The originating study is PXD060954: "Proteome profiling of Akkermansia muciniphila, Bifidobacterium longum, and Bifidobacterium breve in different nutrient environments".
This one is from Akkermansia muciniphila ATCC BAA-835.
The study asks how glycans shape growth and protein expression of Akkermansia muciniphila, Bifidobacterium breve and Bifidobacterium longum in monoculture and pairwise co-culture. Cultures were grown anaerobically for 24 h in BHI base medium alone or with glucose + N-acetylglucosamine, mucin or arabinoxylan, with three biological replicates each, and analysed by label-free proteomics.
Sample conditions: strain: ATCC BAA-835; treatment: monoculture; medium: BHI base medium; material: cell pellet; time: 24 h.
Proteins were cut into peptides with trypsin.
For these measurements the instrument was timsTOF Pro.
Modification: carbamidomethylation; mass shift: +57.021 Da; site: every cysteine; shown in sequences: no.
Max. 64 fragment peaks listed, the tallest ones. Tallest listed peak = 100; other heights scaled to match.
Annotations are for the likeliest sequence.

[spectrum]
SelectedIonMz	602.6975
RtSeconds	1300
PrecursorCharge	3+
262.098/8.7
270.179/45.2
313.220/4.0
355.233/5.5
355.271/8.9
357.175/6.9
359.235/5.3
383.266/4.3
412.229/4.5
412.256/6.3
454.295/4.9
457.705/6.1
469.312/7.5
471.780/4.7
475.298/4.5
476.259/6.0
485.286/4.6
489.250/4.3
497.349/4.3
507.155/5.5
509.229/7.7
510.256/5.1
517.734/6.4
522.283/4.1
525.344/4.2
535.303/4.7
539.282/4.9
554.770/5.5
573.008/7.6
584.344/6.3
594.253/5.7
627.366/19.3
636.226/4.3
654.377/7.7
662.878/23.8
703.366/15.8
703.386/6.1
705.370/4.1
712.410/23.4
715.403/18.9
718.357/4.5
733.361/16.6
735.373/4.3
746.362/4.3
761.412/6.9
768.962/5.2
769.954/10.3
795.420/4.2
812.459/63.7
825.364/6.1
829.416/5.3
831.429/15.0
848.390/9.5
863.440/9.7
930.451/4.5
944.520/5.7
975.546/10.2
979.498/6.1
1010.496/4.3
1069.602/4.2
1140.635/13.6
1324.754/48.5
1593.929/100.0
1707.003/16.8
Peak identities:
359.235 → y(3)+ +ALR
715.403 → y(7)+
812.459 → y(8)+ +P
1069.602 → y(10)+ +EK
535.303 → y(10)++
1140.635 → y(11)+ +A
627.366 → y(12)++ +L
1324.754 → y(13)+ +A
662.878 → y(13)++
712.410 → y(14)++ +V
768.962 → y(15)++ +L
1593.929 → y(16)+ +G
1707.003 → y(17)+ +I
270.179 → b(3)+ +VIG
383.266 → b(4)+ +L
654.377 → y(13)-NH3++
355.271 → a(4)+
355.233 → internal VALA
357.175 → internal GLGE
Proposed peptide: VIGLVALAEKPGLGEALR
Confidence in the match: 0.99
Other contenders: none close
Modifications: none
Elemental formula: C82H144N22O23
Monoisotopic mass: 1805.0775 Da
Precursor mass error: -3.8 ppm
Protein match: NAD kinase (nadK, B2UQM1)
Position in protein: 10-27
Species: Akkermansia muciniphila
Observed mass: 1805.071 Da
Order taken from the database: E9-K10, G12-E15, A16-R18